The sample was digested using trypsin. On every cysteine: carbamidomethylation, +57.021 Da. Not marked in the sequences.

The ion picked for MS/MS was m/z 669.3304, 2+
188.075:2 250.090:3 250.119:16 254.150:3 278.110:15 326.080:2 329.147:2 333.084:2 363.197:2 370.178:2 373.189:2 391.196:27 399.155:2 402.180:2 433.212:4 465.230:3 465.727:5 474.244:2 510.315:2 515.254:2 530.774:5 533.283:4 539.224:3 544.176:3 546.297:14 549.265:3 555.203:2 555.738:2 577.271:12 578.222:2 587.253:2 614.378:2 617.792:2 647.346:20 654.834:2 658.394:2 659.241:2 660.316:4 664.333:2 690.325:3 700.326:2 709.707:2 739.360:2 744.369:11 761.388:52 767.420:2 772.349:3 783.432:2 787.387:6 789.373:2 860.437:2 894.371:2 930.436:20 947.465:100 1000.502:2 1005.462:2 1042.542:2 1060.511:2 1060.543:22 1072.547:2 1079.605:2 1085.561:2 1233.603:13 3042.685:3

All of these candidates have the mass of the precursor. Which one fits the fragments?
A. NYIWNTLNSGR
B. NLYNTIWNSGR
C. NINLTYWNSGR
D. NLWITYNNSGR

A, which is NYIWNTLNSGR.

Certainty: very high
Ions assigned: y4 at 433.21 | y5 at 546.30 | y6 at 647.35 | y7 at 761.39 | y8 at 947.47 | y8²⁺ at 474.24 | y9 at 1060.54 | y9²⁺ at 530.77 | b2 at 278.11 | b3 at 391.20 | b4 at 577.27 | y7-NH3 at 744.37 | y8-NH3 at 930.44 | y8-H2O²⁺ at 465.23 | y8-NH3²⁺ at 465.73 | y9-H2O at 1042.54 | b3-H2O at 373.19 | a2 at 250.12 | a3 at 363.20 | precursor-H2O²⁺ at 660.32